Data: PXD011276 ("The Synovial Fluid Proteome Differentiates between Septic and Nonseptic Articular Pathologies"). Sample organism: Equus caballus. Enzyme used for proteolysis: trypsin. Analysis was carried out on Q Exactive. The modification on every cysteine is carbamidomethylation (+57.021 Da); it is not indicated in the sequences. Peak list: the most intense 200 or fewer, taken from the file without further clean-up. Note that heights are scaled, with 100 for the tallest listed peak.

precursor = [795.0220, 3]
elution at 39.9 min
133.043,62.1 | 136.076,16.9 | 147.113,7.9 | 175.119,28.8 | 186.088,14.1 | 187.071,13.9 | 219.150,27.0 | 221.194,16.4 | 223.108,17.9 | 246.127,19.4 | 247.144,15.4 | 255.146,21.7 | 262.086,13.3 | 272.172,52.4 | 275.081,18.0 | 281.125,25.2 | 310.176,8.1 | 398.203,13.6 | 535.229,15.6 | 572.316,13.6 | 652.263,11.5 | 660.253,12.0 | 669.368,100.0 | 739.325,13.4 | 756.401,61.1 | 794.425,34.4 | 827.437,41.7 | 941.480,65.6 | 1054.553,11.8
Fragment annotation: 133.043 is C(cam) immonium, 175.119 is y1, 186.088 is int(NA), 187.071 is int(GE), 219.150 is a2, 247.144 is b2, 255.146 is y2-NH3, 262.086 is int(TC), 272.172 is y2, 275.081 is int(CN), 398.203 is int(PSNV), 572.316 is y5, 652.263 is b5, 669.368 is y6, 756.401 is y7, 827.437 is y8, 941.480 is y9
Plausible peptides:
#1 VFCNMETGETCINASPSNVPR [high]
Elemental formula: C97H155N29O35S3; Precursor mass error: +1.6 ppm; Explained intensity: 74%; Cleavages seen: 9 of 20; Protein's organism: Equus caballus; Measured neutral mass: 2382.044 Da